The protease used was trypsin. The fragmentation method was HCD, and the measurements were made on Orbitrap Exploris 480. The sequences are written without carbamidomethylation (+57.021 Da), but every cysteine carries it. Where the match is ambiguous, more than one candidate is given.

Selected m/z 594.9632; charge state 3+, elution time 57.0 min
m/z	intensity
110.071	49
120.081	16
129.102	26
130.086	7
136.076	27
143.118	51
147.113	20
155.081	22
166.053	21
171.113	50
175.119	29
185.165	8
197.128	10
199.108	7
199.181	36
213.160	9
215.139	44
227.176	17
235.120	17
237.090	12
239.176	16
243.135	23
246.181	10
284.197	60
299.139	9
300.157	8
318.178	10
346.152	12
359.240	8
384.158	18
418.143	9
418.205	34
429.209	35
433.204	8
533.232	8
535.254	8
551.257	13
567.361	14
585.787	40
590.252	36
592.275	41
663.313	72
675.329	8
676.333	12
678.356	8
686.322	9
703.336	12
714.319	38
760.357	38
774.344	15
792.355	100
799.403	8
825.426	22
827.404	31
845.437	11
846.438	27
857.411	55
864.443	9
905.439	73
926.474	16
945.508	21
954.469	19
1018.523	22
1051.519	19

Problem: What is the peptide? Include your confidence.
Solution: LNDHAYIVPGLGDAGDR
Match probability: 0.99
Next best: -

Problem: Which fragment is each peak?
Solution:
  110.071 imm H
  136.076 imm Y
  175.119 y1
  418.205 y4
  429.209 y9^2
  533.232 y5
  551.257 b5
  590.252 y6
  686.322 a6
  703.336 y7
  714.319 b6
  760.357 y8
  827.404 b7
  857.411 y9
  926.474 b8
Looks chimeric with: GLLLEAGCEVK (2+), giving y1 147.113, b2 171.113, y2 246.181, b3 284.197, y4 535.254, y5 592.275, y6 663.313, y7 792.355, y8 905.439, y9 1018.523